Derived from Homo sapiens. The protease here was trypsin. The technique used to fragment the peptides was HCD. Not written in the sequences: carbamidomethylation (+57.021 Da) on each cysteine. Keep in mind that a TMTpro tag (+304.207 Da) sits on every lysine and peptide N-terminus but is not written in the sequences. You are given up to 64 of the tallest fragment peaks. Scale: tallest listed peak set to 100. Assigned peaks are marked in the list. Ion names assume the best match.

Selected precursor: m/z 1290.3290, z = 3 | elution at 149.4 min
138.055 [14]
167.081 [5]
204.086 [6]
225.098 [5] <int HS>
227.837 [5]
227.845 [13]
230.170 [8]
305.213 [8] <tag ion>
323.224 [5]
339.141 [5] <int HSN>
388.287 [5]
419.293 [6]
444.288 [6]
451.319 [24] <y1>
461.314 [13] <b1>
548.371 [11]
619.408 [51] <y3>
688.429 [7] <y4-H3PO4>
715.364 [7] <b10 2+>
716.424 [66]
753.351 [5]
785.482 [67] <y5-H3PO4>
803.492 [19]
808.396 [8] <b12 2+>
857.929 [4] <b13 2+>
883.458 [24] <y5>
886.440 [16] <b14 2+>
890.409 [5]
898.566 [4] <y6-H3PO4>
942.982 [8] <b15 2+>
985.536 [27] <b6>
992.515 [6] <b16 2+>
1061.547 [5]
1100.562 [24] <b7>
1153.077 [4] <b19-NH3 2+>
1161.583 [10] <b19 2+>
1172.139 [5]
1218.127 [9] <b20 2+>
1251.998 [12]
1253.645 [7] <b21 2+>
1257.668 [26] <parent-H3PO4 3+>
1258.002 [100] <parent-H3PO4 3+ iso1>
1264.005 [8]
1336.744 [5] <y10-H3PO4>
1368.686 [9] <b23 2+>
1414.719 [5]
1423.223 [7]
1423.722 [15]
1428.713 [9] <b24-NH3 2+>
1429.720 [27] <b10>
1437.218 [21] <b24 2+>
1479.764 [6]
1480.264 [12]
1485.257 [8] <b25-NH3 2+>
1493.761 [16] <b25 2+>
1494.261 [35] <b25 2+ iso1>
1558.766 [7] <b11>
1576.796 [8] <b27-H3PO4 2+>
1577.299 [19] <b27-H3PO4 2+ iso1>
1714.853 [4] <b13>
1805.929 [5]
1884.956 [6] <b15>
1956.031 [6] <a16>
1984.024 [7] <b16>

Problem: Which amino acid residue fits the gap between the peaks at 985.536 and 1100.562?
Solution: Subtraction gives 115.026, which matches the residue mass of aspartate (D) (115.027).

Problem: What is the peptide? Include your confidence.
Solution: RPTPNDDTLDEGVGLVHSNIATEHIPS[Phospho]PAK [0.99]

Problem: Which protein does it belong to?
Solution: Hydroxymethylglutaryl-CoA synthase, cytoplasmic (HMGCS1, Q01581), residues 469 to 498.